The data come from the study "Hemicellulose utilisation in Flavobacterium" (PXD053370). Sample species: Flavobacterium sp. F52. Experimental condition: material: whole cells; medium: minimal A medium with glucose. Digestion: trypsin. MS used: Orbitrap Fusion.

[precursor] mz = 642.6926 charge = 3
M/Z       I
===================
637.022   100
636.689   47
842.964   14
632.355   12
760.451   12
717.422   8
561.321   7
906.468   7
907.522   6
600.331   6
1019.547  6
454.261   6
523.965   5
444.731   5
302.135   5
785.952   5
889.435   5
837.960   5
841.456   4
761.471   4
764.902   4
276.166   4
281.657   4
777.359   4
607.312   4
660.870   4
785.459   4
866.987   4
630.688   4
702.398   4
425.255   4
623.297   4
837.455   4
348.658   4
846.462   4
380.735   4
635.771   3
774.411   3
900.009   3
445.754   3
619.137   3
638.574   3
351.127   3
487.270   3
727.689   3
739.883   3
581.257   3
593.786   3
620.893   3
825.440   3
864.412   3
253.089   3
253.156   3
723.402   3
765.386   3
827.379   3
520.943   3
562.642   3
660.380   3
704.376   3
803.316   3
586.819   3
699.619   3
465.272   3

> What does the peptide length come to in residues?
The peptide has 17 residues.

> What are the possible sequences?
1) QLDHLLADIFKAETIAK | very high

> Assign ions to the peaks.
637.022  p-NH3+++
636.689  p-H2O+++
842.964  y15++
632.355  y6
760.451  y7
561.321  y5
906.468  b8
907.522  y8
1019.547  b9
454.261  y8++
523.965  y14+++
444.731  b8-H2O++
302.135  int(AET)
889.435  b8-NH3
607.312  b5
785.459  y14++
702.398  b6-H2O
846.462  b15-NH3++
380.735  y7++
774.411  b7-NH3
445.754  y8-NH3++
660.380  y12++